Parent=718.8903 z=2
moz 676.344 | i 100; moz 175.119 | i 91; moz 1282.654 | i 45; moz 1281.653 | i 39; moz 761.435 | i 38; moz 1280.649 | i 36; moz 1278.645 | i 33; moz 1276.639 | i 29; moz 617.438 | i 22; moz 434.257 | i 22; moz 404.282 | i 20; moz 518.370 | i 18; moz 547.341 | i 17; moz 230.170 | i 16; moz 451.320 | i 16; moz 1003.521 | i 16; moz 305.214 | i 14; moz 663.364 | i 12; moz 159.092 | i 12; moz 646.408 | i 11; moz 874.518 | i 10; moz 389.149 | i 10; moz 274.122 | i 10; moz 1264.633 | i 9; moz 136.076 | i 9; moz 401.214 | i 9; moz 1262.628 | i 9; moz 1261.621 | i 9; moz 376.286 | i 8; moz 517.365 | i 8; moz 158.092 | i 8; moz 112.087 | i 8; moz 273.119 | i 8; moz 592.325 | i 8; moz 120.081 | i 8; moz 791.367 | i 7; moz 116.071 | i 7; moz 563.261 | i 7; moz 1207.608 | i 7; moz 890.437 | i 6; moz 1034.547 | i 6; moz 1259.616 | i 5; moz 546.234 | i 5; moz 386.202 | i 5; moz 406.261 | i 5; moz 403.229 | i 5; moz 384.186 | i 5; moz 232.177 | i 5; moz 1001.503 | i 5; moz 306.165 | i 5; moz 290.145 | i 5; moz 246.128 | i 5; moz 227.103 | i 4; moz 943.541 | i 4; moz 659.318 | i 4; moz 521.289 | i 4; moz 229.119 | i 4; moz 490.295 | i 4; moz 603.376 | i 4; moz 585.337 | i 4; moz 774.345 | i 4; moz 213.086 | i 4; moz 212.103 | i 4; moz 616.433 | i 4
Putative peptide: (tmtpro)-EIVDLC(cam)LDR 99%
PTMs: a TMTpro tag on the N-terminus and carbamidomethylation on C6 | Calculated monoisotopic mass: 1435.7666 Da | Share of listed intensity explained: 49% | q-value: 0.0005 | Order taken from the database: none
Fragment assignments:
moz 676.344 | i 100 | ann y5; moz 175.119 | i 91 | ann y1; moz 1282.654 | i 45 | ann ?; moz 1281.653 | i 39 | ann ?; moz 761.435 | i 38 | ann b4; moz 1280.649 | i 36 | ann ?; moz 1278.645 | i 33 | ann ?; moz 1276.639 | i 29 | ann ?; moz 617.438 | i 22 | ann ?; moz 434.257 | i 22 | ann b1; moz 404.282 | i 20 | ann ?; moz 518.370 | i 18 | ann ?; moz 547.341 | i 17 | ann b2; moz 230.170 | i 16 | ann ?; moz 451.320 | i 16 | ann ?; moz 1003.521 | i 16 | ann y8; moz 305.214 | i 14 | ann whole tag; moz 663.364 | i 12 | ann ?; moz 159.092 | i 12 | ann ?; moz 646.408 | i 11 | ann b3; moz 874.518 | i 10 | ann b5; moz 389.149 | i 10 | ann int(DLC(cam)); moz 274.122 | i 10 | ann int(LC(cam)); moz 1264.633 | i 9 | ann ?; moz 136.076 | i 9 | ann ?; moz 401.214 | i 9 | ann ?; moz 1262.628 | i 9 | ann ?; moz 1261.621 | i 9 | ann ?; moz 376.286 | i 8 | ann ?; moz 517.365 | i 8 | ann ?; moz 158.092 | i 8 | ann y1-NH3; moz 112.087 | i 8 | ann imm R-NH3; moz 273.119 | i 8 | ann y2-NH3; moz 592.325 | i 8 | ann ?; moz 120.081 | i 8 | ann ?; moz 791.367 | i 7 | ann y6; moz 116.071 | i 7 | ann ?; moz 563.261 | i 7 | ann y4; moz 1207.608 | i 7 | ann ?; moz 890.437 | i 6 | ann y7; moz 1034.547 | i 6 | ann b6; moz 1259.616 | i 5 | ann ?; moz 546.234 | i 5 | ann y4-NH3; moz 386.202 | i 5 | ann y3-NH3; moz 406.261 | i 5 | ann a1; moz 403.229 | i 5 | ann y3; moz 384.186 | i 5 | ann ?; moz 232.177 | i 5 | ann ?; moz 1001.503 | i 5 | ann ?; moz 306.165 | i 5 | ann ?; moz 290.145 | i 5 | ann y2; moz 246.128 | i 5 | ann int(LC(cam)-CO); moz 227.103 | i 4 | ann ?; moz 943.541 | i 4 | ann ?; moz 659.318 | i 4 | ann y5-NH3; moz 521.289 | i 4 | ann ?; moz 229.119 | i 4 | ann int(DL); moz 490.295 | i 4 | ann ?; moz 603.376 | i 4 | ann ?; moz 585.337 | i 4 | ann ?; moz 774.345 | i 4 | ann y6-NH3; moz 213.086 | i 4 | ann ?; moz 212.103 | i 4 | ann ?; moz 616.433 | i 4 | ann ?

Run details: Source species: Arabidopsis thaliana. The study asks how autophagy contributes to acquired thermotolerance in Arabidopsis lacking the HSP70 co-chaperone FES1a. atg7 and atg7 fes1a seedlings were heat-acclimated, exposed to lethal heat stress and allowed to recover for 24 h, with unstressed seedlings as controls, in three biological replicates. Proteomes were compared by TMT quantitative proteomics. Sample details: material: seedlings; medium: MS solid medium. Protease for the digest: trypsin. How were the spectra acquired? On Q Exactive HF, using HCD.